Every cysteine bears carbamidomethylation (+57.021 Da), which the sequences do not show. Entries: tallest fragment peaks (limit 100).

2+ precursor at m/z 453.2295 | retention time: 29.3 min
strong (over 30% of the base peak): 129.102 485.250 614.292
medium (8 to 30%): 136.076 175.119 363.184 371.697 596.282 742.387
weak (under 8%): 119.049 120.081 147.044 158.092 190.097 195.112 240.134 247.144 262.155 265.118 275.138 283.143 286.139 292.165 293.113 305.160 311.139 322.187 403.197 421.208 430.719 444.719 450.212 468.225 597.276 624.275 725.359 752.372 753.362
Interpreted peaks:
175.119: y1
322.187: y2
485.250: y3
614.292: y4
742.387: y5
371.697: y5++
292.165: b2
421.208: b3
158.092: y1-NH3
305.160: y2-NH3
468.225: y3-NH3
596.282: y4-H2O
725.359: y5-NH3
363.184: y5-NH3++
275.138: b2-NH3
403.197: b3-H2O
444.719: prec-NH3++
265.118: internal EY-CO
283.143: internal YF-CO
293.113: internal EY
311.139: internal YF
120.081: imm. F
136.076: imm. Y
Ranked matches: {"YKEYFR": 0.99}
Modifications: none
Intensity explained: 73%
Cleavages seen: 5 of 5
Source protein: U3 small nucleolar RNA-associated protein 6 homolog (UTP6, Q9NYH9)
Location: 179-184
Measured neutral mass: 904.444 Da
Order taken from the database: none

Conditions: Sample from Homo sapiens. Which fragmentation method? HCD.